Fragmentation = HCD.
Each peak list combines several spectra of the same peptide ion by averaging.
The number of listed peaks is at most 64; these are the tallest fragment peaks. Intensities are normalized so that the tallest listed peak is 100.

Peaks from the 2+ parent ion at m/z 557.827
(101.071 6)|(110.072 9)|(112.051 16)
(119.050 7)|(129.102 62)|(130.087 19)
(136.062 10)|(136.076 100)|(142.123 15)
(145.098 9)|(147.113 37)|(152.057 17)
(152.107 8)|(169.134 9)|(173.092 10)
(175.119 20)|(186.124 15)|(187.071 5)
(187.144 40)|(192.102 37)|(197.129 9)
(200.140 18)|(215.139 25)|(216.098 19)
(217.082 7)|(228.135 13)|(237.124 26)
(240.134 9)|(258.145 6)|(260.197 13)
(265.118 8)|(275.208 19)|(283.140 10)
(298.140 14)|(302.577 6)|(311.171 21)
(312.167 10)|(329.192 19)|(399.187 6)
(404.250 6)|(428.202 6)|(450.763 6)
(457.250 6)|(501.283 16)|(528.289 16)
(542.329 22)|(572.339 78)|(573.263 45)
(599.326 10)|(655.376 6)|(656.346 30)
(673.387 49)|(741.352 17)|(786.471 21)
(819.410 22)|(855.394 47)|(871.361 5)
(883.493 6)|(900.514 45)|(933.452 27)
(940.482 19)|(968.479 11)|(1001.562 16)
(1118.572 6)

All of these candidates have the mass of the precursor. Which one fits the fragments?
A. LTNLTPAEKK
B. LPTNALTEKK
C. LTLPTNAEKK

Answer: A
In terms of matched b and y ions, the counts are 11 for A, 5 for B and 8 for C.

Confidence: 0.99
Marked peaks: 147.11 y1; 275.21 y2; 404.25 y3; 572.34 y5; 673.39 y6; 786.47 y7; 900.51 y8; 450.76 y8²⁺; 1001.56 y9; 501.28 y9²⁺; 215.14 b2; 129.10 y1-H2O; 130.09 y1-NH3; 655.38 y6-H2O; 883.49 y8-NH3; 197.13 b2-H2O; 311.17 b3-H2O; 187.14 a2; 298.14 int PAE; 399.19 int TPAE